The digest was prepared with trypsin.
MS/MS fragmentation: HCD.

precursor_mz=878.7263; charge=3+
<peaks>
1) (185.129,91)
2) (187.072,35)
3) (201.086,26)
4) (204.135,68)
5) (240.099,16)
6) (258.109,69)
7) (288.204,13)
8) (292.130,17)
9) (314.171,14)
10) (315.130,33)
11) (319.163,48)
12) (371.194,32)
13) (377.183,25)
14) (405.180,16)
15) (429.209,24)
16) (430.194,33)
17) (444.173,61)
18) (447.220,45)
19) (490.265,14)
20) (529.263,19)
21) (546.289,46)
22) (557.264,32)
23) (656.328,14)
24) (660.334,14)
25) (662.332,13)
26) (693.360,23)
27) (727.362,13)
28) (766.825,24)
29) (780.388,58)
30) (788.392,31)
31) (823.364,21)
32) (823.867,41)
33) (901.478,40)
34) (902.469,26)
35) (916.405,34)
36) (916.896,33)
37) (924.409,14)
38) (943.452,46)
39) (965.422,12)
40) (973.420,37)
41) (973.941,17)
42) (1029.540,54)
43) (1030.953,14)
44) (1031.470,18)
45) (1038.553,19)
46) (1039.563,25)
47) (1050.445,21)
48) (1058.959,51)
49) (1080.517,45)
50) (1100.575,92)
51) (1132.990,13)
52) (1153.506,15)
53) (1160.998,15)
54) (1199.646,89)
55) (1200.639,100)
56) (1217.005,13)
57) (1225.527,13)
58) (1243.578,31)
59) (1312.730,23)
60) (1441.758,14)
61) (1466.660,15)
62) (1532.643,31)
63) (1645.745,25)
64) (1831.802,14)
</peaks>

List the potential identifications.
IAEGFGNNGELC[Carbamidomethyl]EYHYSFVQDGK, almost certain, 99%

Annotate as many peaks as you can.
* 185.129 = b2
* 201.086 = int(AE)
* 204.135 = y2
* 240.099 = int(AEG-H2O)
* 258.109 = int(AEG)
* 314.171 = b3
* 319.163 = y3
* 371.194 = b4
* 405.180 = int(AEGF)
* 429.209 = y4-H2O
* 430.194 = y4-NH3
* 447.220 = y4
* 529.263 = y5-NH3
* 546.289 = y5
* 557.264 = b6-H2O
* 693.360 = y6
* 766.825 = y12^2
* 780.388 = y7
* 823.364 = y13^2
* 823.867 = y13^2 isotope
* 916.405 = y15^2
* 943.452 = y8
* 973.420 = y16^2
* 1050.445 = y18-NH3^2
* 1058.959 = y18^2
* 1080.517 = y9
* 1160.998 = y20^2
* 1217.005 = y21-NH3^2
* 1225.527 = y21^2
* 1243.578 = y10
* 1532.643 = y12
* 1645.745 = y13
* 1831.802 = y15
Another precursor seems to contribute: GEQEIVAQLQNEEIR [z=2] - b2 187.072, y2 288.204, b3 315.130, b4 444.173, b6 656.328, y5 660.334, b7 727.362, y6 788.392, y7 901.478, y8 1029.540, y9 1100.575, y10 1199.646, y11 1312.730, y12 1441.758